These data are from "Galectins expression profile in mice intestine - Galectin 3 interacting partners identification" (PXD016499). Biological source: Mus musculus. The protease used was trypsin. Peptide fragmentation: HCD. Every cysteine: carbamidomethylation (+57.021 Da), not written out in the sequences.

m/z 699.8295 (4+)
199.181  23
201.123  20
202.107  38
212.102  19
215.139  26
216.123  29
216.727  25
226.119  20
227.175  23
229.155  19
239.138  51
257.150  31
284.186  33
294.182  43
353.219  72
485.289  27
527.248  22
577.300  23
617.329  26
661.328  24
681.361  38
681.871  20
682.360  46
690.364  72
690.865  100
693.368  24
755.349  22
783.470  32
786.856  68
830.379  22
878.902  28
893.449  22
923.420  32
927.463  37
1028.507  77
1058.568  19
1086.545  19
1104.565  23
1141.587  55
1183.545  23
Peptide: (ac)-ASQKPQPNFPSPEYM(ox)IFDHEFTK 0.35
Precursor neutral mass: 2795.289 Da
Fragment assignments: 661.328 = y5, 923.420 = y7 +FD, 1183.545 = y9 +M(ox)I, 786.856 = y12++ +PEY, 830.379 = y13++ +S, 878.902 = y14++ +P, 682.360 = b6, 893.449 = b8 +PN